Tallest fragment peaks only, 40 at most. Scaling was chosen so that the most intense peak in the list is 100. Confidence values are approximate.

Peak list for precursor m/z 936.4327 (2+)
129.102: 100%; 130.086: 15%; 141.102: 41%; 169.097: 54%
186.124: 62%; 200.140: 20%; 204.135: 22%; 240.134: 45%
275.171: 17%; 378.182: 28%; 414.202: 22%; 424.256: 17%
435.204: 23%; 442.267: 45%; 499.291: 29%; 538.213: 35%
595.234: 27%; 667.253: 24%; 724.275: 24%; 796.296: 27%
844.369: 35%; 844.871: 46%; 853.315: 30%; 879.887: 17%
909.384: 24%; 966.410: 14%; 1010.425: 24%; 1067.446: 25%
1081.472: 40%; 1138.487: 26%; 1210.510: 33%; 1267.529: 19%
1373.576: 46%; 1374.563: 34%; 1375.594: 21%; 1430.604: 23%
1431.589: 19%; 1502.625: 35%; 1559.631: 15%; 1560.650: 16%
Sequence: unidentified
Measured neutral mass: 1870.851 Da

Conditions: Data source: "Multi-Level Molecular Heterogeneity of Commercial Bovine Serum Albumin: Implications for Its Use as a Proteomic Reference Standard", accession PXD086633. The biological source of the sample is Bos taurus. Sample conditions: material: commercial serum albumin preparation; commercial source: Merck-Sigma; extract: reduced, carbamidomethylated, trypsin digest. The peptides come from proteins digested with trypsin. Fragmentation was carried out by HCD, with Q Exactive as the instrument.